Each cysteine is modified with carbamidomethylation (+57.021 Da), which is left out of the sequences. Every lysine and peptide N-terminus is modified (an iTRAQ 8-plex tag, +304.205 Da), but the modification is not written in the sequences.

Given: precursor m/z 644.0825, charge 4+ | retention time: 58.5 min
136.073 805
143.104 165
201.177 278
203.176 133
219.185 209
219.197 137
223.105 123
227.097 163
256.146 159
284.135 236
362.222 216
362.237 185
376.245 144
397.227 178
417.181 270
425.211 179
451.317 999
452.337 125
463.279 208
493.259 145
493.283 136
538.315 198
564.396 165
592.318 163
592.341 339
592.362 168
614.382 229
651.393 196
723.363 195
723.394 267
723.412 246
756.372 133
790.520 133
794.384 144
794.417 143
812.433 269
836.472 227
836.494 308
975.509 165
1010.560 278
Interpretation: GMVMLINFAFSEEGEYK
Confidence: fairly high, 90%
Mods: only the fixed ones | Elemental formula: C103[13C]14H181N25[15N]2O33S2 | Calculated mass: 2572.3167 Da | Mass error: -6.1 ppm | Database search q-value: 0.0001 | Observed mass: 2572.301 Da
Fragment matches:
| m/z | ion |
|---|---|
| 451.317 | y1 |
| 614.382 | y2 |
| 362.237 | b1 |
| 493.283 | b2 |
| 592.341 | b3 |
| 723.394 | b4 |
| 836.472 | b5 |

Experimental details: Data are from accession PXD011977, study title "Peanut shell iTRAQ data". Species sampled: Arachis hypogaea. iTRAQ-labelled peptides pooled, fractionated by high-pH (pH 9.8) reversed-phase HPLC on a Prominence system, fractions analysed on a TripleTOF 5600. Sample conditions: run type: fraction series; material: shell; extract: high-pH reversed-phase peptide fraction; itraq channels: mixed treatment conditions. Proteins were proteolysed with trypsin. Measured on TripleTOF 5600.